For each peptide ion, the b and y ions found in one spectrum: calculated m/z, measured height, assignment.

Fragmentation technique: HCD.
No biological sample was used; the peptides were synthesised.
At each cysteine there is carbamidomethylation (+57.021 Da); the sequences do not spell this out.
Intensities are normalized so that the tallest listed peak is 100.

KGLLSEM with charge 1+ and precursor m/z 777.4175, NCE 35
150.058	11	y1+
186.124	15	b2+
279.101	8	y2+
299.208	71	b3+
366.133	14	y3+
412.292	100	b4+
479.217	8	y4+
499.324	26	b5+
628.366	31	b6+

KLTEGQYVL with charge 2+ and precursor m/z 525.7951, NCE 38
132.102	66	y1+
231.170	21	y2+
242.186	8	b2+
265.153	1	b5++
329.182	2	b6++
343.234	10	b3+
472.277	14	b4+
529.298	10	b5+
657.357	100	b6+
820.420	62	b7+
919.488	6	b8+

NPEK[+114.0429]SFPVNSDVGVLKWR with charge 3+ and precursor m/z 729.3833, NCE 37
175.119	43	y1+
212.103	13	b2+
301.692	5	y4++
341.146	12	b3+
361.198	23	y2+
379.737	9	y6++
429.271	9	y7++
489.293	26	y3+
530.301	7	y9++
583.283	8	b4+
602.377	41	y4+
670.315	6	b5+
685.383	16	y12++
701.446	14	y5+
758.467	100	y6+
817.384	12	b6+
857.536	56	y7+
972.562	33	y8+
1059.595	39	y9+
1173.637	50	y10+
1272.706	12	y11+
1369.759	9	y12+

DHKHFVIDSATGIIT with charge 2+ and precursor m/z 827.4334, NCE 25
233.150	11	y2+
253.093	4	b2+
381.188	2	b3+
504.303	2	y5+
575.786	3	b10++
626.309	6	b11++
654.820	53	b12++
662.372	2	y7+
665.315	3	b5+
711.362	100	b13++
764.384	5	b6+
767.904	56	b14++
769.920	3	y14++
877.468	5	b7+
992.495	4	b8+
1079.527	1	b9+
1150.564	3	b10+
1251.612	2	b11+
1308.633	4	b12+
1421.717	7	b13+

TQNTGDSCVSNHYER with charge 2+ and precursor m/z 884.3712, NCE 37
175.119	36	y1+
230.114	92	b2+
304.162	17	y2+
344.156	11	b3+
467.225	40	y3+
604.284	50	y4+
718.327	13	y5+
805.359	100	y6+
904.427	52	y7+
1064.458	33	y8+
1151.490	73	y9+
1266.517	30	y10+
1323.538	55	y11+
1424.586	27	y12+
1538.629	35	y13+

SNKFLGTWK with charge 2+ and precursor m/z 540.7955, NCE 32
147.113	31	y1+
202.082	20	b2+
330.177	9	b3+
333.192	35	y2+
434.240	10	y3+
440.258	26	y7++
477.246	22	b4+
491.261	49	y4+
497.279	12	y8++
590.330	9	b5+
604.345	62	y5+
647.351	2	b6+
748.399	5	b7+
751.414	100	y6+
879.509	37	y7+
934.478	2	b8+
993.552	1	y8+

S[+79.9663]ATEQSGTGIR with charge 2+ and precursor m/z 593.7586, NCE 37
175.119	31	y1+
239.043	5	b2+
288.203	4	y2+
340.090	4	b3+
345.224	16	y3+
446.272	10	y4+
503.294	38	y5+
590.326	100	y6+
718.384	82	y7+
847.427	44	y8+
948.474	9	y9+

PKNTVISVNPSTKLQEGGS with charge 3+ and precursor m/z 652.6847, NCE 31
106.050	28	y1+
163.071	20	y2+
220.093	7	y3+
226.155	18	b2+
327.203	2	b6++
340.198	5	b3+
349.135	13	y4+
370.719	9	b7++
420.253	4	b8++
441.246	7	b4+
477.194	9	y5+
477.274	20	b9++
502.256	100	y10++
525.801	3	b10++
540.314	31	b5+
559.278	13	y11++
569.317	1	b11++
590.278	7	y6+
653.398	43	b6+
718.373	21	y7+
740.430	41	b7+
804.459	8	b15++
819.421	29	y8+
839.499	30	b8+
868.981	6	b16++
897.491	3	b17++
906.453	26	y9+
926.002	2	b18++
953.541	31	b9+
1003.505	92	y10+
1117.548	15	y11+
1238.674	2	b12+
1303.649	2	y13+

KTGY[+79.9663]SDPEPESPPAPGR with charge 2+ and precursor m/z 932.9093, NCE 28
175.119	1	y1+
230.150	4	b2+
329.193	25	y3+
400.230	1	y4+
497.283	5	y5+
530.201	5	b4+
567.283	1	y11++
594.336	45	y6+
617.233	3	b5+
681.368	19	y7+
732.260	77	b6+
818.338	4	y15++
868.862	8	y16++
907.463	52	y9+
958.355	29	b8+
1036.506	2	y10+
1133.559	100	y11+
1184.451	11	b10+
1248.585	6	y12+
1271.483	15	b11+
1335.618	6	y13+
1368.536	1	b12+
1536.625	13	b14+
1635.669	5	y15+
1736.716	3	y16+

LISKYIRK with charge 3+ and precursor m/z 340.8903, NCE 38
147.113	5	y1+
227.175	1	b2+
290.184	5	y4++
303.214	13	y2+
354.232	6	y5++
397.748	6	y6++
416.298	30	y3+
579.361	100	y4+
707.456	10	y5+
794.488	21	y6+